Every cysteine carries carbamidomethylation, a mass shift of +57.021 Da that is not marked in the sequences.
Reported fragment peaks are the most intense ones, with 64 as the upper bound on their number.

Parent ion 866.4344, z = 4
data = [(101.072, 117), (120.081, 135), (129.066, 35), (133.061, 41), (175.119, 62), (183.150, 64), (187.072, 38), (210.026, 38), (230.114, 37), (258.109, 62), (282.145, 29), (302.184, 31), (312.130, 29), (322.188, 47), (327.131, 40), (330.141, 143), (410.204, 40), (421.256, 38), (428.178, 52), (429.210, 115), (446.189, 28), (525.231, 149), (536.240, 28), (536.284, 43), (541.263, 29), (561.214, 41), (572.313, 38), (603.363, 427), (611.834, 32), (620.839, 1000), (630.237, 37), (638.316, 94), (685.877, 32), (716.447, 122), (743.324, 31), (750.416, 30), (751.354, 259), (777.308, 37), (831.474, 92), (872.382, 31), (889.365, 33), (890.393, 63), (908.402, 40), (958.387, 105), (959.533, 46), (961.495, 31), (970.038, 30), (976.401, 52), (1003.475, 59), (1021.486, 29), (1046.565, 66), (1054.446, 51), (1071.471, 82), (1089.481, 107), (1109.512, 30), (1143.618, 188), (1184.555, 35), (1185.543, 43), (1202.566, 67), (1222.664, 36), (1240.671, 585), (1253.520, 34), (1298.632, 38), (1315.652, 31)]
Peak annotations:
- y1 +R, 175.119
- y2 +F, 322.188
- y5 +PAI, 603.363
- y5++, 302.184
- y6 +I, 716.447
- y7 +D, 831.474
- y8 +Q, 959.533
- y9 +S, 1046.565
- y10 +P, 1143.618
- y10++, 572.313
- y11 +P, 1240.671
- y11++, 620.839
- b3 +NSQ, 330.141
- b4 +V, 429.210
- b9, 889.365
- b10 +S, 976.401
- b11 +I, 1089.481
- b12 +L, 1202.566
- b13 +L, 1315.652
- y11-H2O, 1222.664
- y11-H2O++, 611.834
- b3-H2O, 312.130
- b10-H2O, 958.387
- b11-H2O, 1071.471
- b12-H2O, 1184.555
- b12-NH3, 1185.543
- b13-NH3, 1298.632
- int TQ, 230.114
- int QE, 258.109
- int PPS, 282.145
- int PPSQ, 410.204
- int PSQD, 428.178
- int STQE, 446.189
- int PPSQD, 525.231
- int PSQDI, 541.263
- int PPSQDI, 638.316
- immonium Q, 101.072
- immonium F, 120.081
Proposed peptide: NSQVGSDNSSILLFDSTQESLPPSQDIPAIFR (99%)
Elemental formula: C150H236N40O54 | Calculated monoisotopic mass: 3461.6951 Da | Matched intensity: 78% | Bond coverage: 16 of 31 | Protein: Zinc finger protein 280C (ZNF280C, Q8ND82) | Protein positions: 132-163 | Neutral mass: 3461.708 Da | Residues whose order the peaks leave open: N1-Q3, G5-S9, F14-L21, P28-I30

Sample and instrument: Derived from Homo sapiens. Sample details: strain: U2OS; material: cells; method: Q Exactive HF; fraction: F2. The peptides result from digestion with trypsin. For these spectra the fragmentation method was HCD.